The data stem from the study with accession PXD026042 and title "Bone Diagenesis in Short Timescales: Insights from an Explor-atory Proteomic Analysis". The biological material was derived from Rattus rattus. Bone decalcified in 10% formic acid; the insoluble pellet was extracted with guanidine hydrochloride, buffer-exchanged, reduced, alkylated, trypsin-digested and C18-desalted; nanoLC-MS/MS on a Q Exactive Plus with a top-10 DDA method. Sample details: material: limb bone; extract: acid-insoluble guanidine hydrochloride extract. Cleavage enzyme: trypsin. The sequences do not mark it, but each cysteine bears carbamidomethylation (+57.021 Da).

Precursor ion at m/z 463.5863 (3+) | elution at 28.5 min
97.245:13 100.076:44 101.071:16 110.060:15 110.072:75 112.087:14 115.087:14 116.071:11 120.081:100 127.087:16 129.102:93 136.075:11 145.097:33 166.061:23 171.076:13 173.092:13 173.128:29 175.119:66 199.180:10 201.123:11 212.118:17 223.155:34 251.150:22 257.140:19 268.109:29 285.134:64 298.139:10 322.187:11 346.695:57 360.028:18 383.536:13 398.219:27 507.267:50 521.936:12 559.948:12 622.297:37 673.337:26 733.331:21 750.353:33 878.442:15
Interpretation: FHILKQDGQFR (confidence 99%)
Modifications: none
Molecular formula: C64H97N19O16
Theoretical neutral mass: 1387.7361 Da
Precursor error: +0.7 ppm
Matched intensity: 53%
Cleavages seen: 8 of 10
Cleavage: one end was not made by the enzyme
Stretches of unproven order: F1-H2, G8-Q9
Identified fragments: imm F (120.081), imm H (110.072), y1 (175.119), b2 (285.134), y4 (507.267), y5 (622.297), HI-CO internal (223.155), y6 (750.353), b3 (398.219), HI internal (251.150), y6-NH3 (733.331), a2 (257.140), imm Q (101.071), y7 (878.442), imm R-NH3 (112.087), y2 (322.187)